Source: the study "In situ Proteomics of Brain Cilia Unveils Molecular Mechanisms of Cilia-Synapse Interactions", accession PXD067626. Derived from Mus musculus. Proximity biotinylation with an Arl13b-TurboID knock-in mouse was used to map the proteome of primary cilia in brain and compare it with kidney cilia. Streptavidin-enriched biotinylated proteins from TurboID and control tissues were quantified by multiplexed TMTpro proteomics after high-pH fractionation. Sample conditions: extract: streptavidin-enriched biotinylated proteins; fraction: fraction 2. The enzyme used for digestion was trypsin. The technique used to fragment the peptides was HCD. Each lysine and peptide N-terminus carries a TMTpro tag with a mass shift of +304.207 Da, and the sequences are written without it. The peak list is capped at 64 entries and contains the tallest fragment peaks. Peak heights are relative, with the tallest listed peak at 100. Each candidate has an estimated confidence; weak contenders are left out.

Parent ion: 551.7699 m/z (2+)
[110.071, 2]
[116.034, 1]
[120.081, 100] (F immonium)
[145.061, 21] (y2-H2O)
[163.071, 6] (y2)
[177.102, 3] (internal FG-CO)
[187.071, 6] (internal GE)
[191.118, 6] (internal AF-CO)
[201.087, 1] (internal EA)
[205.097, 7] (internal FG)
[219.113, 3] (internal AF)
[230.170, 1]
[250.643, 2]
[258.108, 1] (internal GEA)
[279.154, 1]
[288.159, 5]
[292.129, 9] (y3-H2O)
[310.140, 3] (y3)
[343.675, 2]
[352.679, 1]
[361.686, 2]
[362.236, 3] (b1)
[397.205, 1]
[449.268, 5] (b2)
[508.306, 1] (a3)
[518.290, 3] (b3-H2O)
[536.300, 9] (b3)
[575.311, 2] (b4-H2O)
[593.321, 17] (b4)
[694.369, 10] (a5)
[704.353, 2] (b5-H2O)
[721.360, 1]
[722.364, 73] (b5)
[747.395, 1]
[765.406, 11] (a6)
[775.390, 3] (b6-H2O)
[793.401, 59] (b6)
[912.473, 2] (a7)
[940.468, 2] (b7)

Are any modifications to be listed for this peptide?
None to report.

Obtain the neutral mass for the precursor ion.
Take the m/z, subtract 1.00728, multiply what remains by 2, and you get 1101.525 Da.

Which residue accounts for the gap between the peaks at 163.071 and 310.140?
Delta = 147.069; match: phenylalanine (F) (residue mass 147.068).

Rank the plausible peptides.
{"GSSGEAFGS": 0.99}

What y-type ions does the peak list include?
y2 and y3.

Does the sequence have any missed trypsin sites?
None.

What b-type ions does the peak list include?
b1, b2, b3, b4, b5, b6 and b7.

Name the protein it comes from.
Keratin, type II cytoskeletal 2 epidermal (KRT2, P35908, Homo sapiens), residues 624 to 632.